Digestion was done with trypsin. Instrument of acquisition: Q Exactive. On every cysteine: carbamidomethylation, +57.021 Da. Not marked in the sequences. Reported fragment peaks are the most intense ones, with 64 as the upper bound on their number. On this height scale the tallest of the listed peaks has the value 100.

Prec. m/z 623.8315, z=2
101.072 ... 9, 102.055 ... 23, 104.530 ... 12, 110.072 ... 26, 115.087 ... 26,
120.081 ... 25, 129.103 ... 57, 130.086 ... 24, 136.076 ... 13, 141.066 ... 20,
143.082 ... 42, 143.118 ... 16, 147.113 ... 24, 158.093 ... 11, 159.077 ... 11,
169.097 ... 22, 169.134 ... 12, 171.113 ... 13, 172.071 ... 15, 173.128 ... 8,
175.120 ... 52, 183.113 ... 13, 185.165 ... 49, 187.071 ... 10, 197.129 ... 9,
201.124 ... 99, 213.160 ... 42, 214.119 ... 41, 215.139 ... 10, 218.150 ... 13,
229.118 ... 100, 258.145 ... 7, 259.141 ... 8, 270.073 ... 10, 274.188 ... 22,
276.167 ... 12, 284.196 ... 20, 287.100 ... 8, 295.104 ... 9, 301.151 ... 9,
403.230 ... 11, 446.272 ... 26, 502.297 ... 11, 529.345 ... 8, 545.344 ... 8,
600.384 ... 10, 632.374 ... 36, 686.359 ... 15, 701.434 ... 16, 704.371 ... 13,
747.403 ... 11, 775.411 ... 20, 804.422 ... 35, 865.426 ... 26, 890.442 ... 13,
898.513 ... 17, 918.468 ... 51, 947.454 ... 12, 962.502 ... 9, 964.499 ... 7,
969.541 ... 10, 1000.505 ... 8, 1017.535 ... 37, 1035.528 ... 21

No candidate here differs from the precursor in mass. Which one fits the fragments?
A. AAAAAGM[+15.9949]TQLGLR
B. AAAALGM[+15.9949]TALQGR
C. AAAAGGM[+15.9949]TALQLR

The peptide is AAAAGGM[+15.9949]TALQLR (C).

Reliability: 99%
Peak labels: y1 at 175.120 | b2 at 143.082 | b3 at 214.119 | a2 at 115.087 | y9-CH4SO at 898.513 | y6 at 701.434 | y1-NH3 at 158.093 | y5 at 600.384 | Q immonium at 101.072 | y9 at 962.502 | y4 at 529.345